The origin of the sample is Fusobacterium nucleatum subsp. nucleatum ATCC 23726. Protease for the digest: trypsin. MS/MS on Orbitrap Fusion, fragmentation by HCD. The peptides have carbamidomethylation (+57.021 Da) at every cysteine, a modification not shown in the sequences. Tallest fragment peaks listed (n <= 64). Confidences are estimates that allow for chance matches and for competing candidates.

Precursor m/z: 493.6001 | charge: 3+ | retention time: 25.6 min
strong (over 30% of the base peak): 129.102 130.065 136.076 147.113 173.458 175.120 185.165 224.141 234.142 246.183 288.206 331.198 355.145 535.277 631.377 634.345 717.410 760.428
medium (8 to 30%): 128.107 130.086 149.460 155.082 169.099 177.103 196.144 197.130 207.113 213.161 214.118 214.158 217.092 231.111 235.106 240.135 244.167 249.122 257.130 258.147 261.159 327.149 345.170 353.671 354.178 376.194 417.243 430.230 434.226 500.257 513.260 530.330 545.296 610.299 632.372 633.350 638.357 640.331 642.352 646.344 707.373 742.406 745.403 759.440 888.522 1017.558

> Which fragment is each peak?
- 175.120: y1+
- 288.206: y2+
- 417.243: y3+
- 530.330: y4+
- 631.377: y5+
- 760.428: y6+
- 888.522: y7+
- 1017.558: y8+
- 633.350: y10++
- 214.118: b2+
- 742.406: y6-H2O+

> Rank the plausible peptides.
1) VNFTEKQ[Deamidated]TLEIR (highly likely, 95%)